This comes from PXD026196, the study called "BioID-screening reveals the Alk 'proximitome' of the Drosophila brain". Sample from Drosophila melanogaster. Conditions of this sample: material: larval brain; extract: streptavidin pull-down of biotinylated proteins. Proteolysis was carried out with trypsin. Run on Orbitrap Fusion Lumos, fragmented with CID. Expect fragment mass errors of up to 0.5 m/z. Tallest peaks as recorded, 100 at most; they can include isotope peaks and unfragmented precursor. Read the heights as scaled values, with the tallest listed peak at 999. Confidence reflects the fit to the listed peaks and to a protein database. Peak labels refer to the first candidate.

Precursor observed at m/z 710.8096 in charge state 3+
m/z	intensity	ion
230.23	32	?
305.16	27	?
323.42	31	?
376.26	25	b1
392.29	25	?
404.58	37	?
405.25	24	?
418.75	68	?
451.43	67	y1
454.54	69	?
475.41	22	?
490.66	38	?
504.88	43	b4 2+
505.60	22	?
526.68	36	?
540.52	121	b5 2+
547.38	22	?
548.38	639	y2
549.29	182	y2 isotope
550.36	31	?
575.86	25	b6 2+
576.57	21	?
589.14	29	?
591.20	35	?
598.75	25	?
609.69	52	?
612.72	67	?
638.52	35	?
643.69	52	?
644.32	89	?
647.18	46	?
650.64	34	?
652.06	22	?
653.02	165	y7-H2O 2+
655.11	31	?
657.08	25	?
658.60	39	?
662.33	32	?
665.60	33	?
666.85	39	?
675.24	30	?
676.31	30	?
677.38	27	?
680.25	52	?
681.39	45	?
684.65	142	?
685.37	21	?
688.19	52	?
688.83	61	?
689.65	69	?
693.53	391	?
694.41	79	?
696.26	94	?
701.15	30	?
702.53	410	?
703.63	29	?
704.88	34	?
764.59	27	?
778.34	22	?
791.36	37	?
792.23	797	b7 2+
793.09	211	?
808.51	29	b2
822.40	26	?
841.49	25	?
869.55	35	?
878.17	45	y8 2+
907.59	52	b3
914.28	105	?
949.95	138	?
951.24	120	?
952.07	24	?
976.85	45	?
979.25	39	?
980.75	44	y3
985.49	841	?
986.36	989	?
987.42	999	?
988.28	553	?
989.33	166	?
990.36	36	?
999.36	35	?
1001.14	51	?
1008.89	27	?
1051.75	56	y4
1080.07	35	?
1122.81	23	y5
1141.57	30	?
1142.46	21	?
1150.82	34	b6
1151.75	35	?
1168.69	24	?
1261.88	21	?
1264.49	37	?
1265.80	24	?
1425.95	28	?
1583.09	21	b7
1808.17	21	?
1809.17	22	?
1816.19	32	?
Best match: [TMTpro]-AK[TMTpro]VTAAK[TMTpro]PK[TMTpro], probability 0.99
Formula: C73[13C]28H176N16[15N]8O23
Precursor error: +1.3 ppm
Share of listed intensity explained: 24%
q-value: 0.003
Stretches of unproven order: none